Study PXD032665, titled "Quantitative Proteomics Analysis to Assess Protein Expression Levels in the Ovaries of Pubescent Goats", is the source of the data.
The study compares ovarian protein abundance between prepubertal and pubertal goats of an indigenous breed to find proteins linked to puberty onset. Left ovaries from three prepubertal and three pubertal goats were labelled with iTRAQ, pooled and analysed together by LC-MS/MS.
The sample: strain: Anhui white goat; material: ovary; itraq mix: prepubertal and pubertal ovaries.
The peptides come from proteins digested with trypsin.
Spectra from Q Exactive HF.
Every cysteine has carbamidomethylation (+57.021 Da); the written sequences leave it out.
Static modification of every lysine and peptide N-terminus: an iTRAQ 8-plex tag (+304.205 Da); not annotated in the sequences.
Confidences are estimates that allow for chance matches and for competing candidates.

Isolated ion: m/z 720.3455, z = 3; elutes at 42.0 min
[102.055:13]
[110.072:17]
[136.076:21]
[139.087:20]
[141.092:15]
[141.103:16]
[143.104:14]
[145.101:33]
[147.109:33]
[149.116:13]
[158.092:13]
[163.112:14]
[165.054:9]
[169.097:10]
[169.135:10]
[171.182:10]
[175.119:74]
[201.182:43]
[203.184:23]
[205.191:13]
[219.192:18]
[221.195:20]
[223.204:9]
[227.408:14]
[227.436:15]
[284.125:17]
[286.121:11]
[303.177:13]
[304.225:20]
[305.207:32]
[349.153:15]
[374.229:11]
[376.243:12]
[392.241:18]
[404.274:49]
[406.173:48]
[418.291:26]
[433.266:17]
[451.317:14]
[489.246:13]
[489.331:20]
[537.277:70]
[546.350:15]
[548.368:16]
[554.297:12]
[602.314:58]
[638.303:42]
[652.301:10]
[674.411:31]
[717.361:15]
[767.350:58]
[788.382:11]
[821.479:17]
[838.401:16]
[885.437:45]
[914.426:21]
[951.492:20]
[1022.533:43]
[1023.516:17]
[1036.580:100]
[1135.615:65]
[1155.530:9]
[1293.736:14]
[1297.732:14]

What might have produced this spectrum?
SMDEFTASTPADLGEAGR
Certainty: very strong, 99%

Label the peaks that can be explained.
102.055: E immonium
158.092: y1-NH3
175.119: y1
284.125: internal-PAD
303.177: y3
392.241: b1
489.246: y5
602.314: y6
638.303: b3
717.361: y7
767.350: b4
788.382: y8
885.437: y9
914.426: b5
1155.530: b8-H2O

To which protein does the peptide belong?
Wings apart-like protein homolog (A0A8C2PDX6), residues 428 to 445; it is shared, with other genes numbering 7.

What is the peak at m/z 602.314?
The signal at m/z 602.314 is annotated y6: the last 6 residues (LGEAGR), charge 1+.

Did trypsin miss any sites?
No site was missed.

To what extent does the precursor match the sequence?
Referenced to the computed m/z of 720.3458, the error is -0.4 ppm.